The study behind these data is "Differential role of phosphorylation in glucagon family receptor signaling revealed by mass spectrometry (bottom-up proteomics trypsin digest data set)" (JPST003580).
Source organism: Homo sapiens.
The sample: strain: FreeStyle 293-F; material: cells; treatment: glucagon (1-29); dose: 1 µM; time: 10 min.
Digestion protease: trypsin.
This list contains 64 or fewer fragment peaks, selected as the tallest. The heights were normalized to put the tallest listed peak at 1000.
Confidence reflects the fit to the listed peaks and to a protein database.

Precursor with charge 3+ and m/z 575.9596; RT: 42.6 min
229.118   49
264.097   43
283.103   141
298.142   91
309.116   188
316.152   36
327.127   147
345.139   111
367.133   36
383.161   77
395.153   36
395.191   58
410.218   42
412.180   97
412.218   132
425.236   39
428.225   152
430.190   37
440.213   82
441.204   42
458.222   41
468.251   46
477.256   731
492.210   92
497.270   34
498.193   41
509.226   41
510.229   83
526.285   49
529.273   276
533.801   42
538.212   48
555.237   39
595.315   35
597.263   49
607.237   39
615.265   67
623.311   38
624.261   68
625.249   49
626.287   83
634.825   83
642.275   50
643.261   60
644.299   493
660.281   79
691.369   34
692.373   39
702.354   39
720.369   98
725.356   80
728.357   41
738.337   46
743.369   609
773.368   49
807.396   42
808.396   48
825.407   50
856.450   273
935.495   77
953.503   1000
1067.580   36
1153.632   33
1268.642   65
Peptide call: ETNLDSLPLVDTH[+57.0215]SK
Conf.: leaning
Alternative assignments: none
Precursor neutral mass: 1724.857 Da
Identified fragments:
ion	m/z
y8	953.50
y8^2	477.26
y6	743.37
y5	644.30
y4	529.27
y7	856.45
y3	428.23
b3-H2O	327.13
b3	345.14
int PLVDTH[+57.0215]	720.37
int LDS-H2O	298.14
y5-H2O	626.29
int VDTH[+57.0215]	510.23
y11^2	634.83
b4-H2O	440.21
y6-H2O	725.36
b6	660.28
y8-H2O	935.50
y11	1268.64
b6-NH3	643.26
b6-H2O	642.28
int PLVDT	526.29
b7	773.37
int LD	229.12
y8-H2O^2	468.25
y3-H2O	410.22
y9^2	533.80
int DTH[+57.0215]S	498.19
b4	458.22
int PLVD	425.24
b5-H2O	555.24
int NLDS	430.19
int LDS	316.15
y12^2	691.37
y10	1153.63